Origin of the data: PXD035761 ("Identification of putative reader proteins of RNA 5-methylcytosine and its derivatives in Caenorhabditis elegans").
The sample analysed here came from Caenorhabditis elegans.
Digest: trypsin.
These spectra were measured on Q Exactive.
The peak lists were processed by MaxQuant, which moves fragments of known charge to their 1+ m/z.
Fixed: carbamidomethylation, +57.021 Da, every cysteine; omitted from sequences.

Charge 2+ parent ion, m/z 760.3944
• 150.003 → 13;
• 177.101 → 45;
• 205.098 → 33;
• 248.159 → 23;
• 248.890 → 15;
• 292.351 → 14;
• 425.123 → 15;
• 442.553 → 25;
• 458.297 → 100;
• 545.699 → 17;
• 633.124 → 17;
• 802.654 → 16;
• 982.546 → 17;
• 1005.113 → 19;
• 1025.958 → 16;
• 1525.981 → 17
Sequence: GFADFTYFLPITK (strong, 90%)
Molecular formula: C76H106N14O19
Calculated mass: 1518.7759 Da
Error: -1.1 ppm
Backbone bonds with an ion: 4 of 12
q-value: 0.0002
From protein: Multifunctional protein pyr-1 (pyr-1, Q18990)
Organism: Caenorhabditis elegans
Order not shown by the fragments: G1-F2, A3-F5, T6-L9, P10-I11, T12-K13
Marked peaks: 177.101 (a2) | 205.098 (b2) | 248.159 (y2) | 458.297 (y4) | 982.546 (y8)